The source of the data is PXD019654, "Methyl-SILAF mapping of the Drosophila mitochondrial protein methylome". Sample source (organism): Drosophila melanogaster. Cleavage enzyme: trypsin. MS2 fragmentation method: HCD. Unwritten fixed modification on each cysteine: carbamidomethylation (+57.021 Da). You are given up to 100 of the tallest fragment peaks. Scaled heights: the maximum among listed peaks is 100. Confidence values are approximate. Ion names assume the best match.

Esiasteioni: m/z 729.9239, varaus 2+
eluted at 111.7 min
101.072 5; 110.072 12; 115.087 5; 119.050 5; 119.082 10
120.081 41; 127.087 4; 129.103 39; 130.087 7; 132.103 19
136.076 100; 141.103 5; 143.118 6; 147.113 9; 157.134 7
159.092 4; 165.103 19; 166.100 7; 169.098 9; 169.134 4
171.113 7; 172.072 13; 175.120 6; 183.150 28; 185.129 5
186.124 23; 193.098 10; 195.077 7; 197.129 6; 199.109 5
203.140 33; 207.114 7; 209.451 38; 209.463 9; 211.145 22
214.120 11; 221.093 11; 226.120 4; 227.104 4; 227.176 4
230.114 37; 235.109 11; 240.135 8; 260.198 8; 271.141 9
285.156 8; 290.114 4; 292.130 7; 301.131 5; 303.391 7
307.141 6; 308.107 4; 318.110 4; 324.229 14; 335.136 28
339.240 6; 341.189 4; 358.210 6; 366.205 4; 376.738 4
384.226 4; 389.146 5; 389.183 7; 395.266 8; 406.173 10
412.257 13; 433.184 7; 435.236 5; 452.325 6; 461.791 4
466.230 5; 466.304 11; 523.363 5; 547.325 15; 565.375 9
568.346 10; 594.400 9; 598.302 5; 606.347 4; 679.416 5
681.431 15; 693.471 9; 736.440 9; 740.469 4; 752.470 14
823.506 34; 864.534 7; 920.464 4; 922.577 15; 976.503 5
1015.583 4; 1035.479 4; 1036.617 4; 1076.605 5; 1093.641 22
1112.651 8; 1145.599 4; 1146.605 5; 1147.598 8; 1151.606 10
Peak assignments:
y1	132.10
y2	203.14
y3	366.21
b2	230.11
b3	358.21
b5	568.35
b6	681.43
b7	752.47
b7++	376.74
b8	823.51
b8++	412.26
b9	922.58
b9++	461.79
b10	1036.62
b11	1093.64
b11++	547.33
y2-H2O	185.13
b11-NH3	1076.61
VNG internal	271.14
AVN internal	285.16
GYA internal	292.13
PII internal	324.23
NGY internal	335.14
KPI internal	339.24
PIIA internal	395.27
NGYA internal	406.17
KPII internal	452.33
PIIAA internal	466.30
PIIAAV internal	565.38
Q immonium	101.07
Y immonium	136.08
Best match: TQKPIIAAVNGYAL
Conf.: 0.99
Alternatives: none found
Modified residues: none | Elemental formula: C67H111N17O19 | Monoisotopic mass: 1457.8242 Da | Intensity explained: 44% | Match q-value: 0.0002 | Neutral mass: 1457.833 Da | Specificity: one end was not made by the enzyme | Order not shown by the fragments: T1-Q2, P4-I5